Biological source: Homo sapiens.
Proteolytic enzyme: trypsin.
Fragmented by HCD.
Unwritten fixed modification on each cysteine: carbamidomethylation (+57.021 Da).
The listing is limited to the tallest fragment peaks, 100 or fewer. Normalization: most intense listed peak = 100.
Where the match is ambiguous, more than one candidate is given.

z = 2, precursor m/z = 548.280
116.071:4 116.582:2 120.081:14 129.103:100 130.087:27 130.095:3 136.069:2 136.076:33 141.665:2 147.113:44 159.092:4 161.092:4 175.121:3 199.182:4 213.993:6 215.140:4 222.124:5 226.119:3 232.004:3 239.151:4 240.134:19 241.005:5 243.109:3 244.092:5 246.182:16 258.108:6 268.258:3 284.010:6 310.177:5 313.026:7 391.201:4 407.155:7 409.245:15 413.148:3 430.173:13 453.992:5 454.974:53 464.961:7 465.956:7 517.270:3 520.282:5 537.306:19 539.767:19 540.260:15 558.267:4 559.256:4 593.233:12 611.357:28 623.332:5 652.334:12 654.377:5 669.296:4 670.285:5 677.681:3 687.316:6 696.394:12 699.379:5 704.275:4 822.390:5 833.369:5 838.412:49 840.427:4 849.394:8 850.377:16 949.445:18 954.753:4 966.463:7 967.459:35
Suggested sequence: KQ(+0.98)WDQYVK
Chance of being right: 0.98
Elemental formula: C51H74N12O15
Source protein: Phosphatidylcholine transfer protein (PCTP, Q9UKL6)
Protein positions: 79-86
Stretches of unproven order: none
Assigned peaks: 147.11 y1 | 246.18 y2 | 409.25 y3 | 537.31 y4 | 652.33 y5 | 838.41 y6 | 967.46 y7 | 559.26 b4 | 687.32 b5 | 850.38 b6 | 949.45 b7 | 129.10 y1-H2O | 130.09 y1-NH3 | 520.28 y4-NH3 | 240.13 b2-H2O | 669.30 b5-H2O | 670.29 b5-NH3 | 539.77 precursor-NH3++ | 244.09 int. DQ | 391.20 int. QYV | 407.16 int. DQY | 430.17 int. WDQ | 136.08 immonium Y | 159.09 immonium W